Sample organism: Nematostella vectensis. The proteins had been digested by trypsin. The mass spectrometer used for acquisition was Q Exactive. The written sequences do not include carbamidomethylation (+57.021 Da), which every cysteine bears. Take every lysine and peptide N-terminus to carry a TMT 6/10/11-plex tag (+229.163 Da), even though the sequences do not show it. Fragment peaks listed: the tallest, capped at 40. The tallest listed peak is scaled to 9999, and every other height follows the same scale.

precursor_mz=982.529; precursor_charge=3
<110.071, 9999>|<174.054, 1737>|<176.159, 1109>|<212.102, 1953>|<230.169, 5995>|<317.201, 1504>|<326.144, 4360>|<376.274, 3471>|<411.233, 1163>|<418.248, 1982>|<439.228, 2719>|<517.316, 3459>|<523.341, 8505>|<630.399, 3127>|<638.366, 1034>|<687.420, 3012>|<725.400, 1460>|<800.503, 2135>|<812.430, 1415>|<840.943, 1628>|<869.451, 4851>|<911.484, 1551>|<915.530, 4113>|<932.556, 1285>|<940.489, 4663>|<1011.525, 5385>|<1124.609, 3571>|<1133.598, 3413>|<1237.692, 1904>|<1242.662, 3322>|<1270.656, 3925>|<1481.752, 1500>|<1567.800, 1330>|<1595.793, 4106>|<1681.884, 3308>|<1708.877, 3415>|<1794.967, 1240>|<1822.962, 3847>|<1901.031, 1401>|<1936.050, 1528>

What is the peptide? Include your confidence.
STVLGIDW[Dioxidation]HPNNLLLAAGSSDFK (confidence 90%)

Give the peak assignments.
imm H = 110.071, int(PN) = 212.102, whole tag = 230.169, b1 = 317.201, int(PNN) = 326.144, y1 = 376.274, b2 = 418.248, int(PNNL) = 439.228, b3 = 517.316, y2 = 523.341, b4 = 630.399, y3 = 638.366, b5 = 687.420, y4 = 725.400, b6 = 800.503, y5 = 812.430, y6 = 869.451, b14^2 = 911.484, b7 = 915.530, y7 = 940.489, y8 = 1011.525, y9 = 1124.609, b8 = 1133.598, y10 = 1237.692, a9 = 1242.662, b9 = 1270.656, b11 = 1481.752, a12 = 1567.800, b12 = 1595.793, b13 = 1708.877, y15-18 = 1794.967

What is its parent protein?
Actin-related protein 2/3 complex subunit (NEMVEDRAFT_v1g236117, A7SZA7), residues 146 to 168.